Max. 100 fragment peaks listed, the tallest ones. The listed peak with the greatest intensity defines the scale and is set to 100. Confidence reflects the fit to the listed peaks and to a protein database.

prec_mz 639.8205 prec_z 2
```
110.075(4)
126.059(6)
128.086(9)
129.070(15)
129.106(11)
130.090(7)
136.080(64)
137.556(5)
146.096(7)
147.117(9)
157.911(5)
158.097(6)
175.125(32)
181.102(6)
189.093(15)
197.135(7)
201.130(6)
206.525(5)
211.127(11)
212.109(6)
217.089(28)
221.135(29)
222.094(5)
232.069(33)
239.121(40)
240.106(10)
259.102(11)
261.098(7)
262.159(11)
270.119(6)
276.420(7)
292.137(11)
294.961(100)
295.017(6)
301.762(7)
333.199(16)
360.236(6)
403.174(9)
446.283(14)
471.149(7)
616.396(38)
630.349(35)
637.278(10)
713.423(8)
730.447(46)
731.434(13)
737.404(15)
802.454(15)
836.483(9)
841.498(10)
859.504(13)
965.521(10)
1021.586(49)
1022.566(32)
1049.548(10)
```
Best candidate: QQYQN(deam)GLLASR [unlikely, 25%]; alternatively QQ(deam)YQNGLLASR [unlikely, 25%]; alternatively something unlisted [possible, 50%]
Neutral mass: 1277.626 Da
What each peak is, taking the likeliest candidate: nothing assigned

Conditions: Sample origin: Homo sapiens. The proteins underwent trypsin digestion. Fragmentation = HCD.